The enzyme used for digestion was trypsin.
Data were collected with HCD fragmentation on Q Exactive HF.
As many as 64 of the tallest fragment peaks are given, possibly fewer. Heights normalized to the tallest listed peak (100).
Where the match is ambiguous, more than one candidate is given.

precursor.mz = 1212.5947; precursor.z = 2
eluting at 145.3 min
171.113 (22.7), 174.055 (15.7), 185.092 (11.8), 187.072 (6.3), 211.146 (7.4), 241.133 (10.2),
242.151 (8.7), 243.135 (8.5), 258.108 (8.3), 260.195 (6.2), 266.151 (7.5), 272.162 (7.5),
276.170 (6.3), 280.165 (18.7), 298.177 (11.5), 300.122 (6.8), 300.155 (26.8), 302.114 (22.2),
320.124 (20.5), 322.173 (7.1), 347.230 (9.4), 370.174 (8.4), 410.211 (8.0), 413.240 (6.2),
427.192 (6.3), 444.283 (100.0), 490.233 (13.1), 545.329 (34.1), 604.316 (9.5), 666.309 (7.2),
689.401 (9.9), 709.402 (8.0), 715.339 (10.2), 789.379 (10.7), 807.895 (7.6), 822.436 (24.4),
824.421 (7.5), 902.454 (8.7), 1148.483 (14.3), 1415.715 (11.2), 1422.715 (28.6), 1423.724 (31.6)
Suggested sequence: GLEW[Trp->Kynurenin]IGEINPDSSTINYSPSLK
Estimated probability: 40%
Measured neutral mass: 2423.175 Da
Identified fragments: 444.283 is y4, 300.155 is b3, 171.113 is b2, 280.165 is int PSL-H2O, 490.233 is b4, 298.177 is int PSL, 789.379 is b7, 347.230 is y3, 902.454 is b8, 272.162 is a3, 260.195 is y2, 413.240 is int IGEI